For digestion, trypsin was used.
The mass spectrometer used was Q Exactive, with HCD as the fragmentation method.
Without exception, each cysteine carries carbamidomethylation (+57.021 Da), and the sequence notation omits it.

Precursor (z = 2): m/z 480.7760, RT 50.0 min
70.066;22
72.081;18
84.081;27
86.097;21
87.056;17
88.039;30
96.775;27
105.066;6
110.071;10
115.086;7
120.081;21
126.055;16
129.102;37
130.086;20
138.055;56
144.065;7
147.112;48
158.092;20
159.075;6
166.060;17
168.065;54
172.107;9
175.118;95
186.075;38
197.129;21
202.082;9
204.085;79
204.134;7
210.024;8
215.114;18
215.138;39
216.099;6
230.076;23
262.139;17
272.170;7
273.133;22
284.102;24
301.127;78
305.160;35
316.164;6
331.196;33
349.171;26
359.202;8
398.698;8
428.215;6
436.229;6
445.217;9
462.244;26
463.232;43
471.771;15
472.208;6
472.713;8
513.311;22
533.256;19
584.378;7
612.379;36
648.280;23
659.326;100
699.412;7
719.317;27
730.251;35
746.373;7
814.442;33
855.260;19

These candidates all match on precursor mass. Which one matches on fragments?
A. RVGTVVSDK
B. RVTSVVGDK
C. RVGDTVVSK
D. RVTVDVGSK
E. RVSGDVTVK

Option A. Matched fragment ions of the b and y series: 7 for A, 5 for B, 2 for C, 2 for D and 2 for E.

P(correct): 0.98
Fragment ions: imm(V) at 72.081, imm(K-NH3) at 84.081, imm(D) at 88.039, y1-H2O at 129.102, y1-NH3 at 130.086, y1 at 147.112, y2 at 262.139, y6-NH3^2+ at 316.164, y3 at 349.171, parent-H2O^2+ at 471.771, b5 at 513.311, b6 at 612.379, b7 at 699.412, b8 at 814.442